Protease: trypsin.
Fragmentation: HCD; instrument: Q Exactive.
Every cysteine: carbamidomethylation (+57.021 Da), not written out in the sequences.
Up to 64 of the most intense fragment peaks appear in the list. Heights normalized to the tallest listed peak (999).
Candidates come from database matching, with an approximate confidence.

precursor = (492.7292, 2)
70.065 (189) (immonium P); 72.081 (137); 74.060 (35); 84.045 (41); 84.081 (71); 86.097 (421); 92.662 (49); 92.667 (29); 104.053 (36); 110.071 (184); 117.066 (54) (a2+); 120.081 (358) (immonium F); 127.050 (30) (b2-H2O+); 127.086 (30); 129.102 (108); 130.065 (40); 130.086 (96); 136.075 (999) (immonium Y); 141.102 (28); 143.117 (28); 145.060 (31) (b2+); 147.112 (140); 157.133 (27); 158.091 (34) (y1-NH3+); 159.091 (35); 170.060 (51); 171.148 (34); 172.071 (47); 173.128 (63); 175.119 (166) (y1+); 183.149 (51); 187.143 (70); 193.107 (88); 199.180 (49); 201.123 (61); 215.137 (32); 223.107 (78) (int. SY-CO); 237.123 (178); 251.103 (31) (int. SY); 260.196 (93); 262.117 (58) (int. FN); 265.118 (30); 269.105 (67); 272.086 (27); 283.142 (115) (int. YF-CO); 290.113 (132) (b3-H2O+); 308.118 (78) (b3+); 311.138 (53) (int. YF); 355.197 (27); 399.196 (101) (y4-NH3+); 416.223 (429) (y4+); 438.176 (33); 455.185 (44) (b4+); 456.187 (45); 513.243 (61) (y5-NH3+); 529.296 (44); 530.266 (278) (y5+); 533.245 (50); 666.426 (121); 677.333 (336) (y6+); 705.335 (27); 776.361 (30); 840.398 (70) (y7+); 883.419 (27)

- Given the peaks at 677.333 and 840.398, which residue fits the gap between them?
  Measured gap 163.065 versus residue mass 163.063: a match to tyrosine (Y).

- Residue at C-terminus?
  Arginine, i.e. R.

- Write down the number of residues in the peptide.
  Its length is 9 residues.

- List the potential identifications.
  * GSYFNPGSR, probability 99%

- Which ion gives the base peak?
  The peak at m/z 136.075 comes from immonium Y, that is, the immonium ion of tyrosine.

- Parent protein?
  Pancreatic alpha-amylase (AMY2A, P04746), residues 131 to 139 (shared; other genes: 2).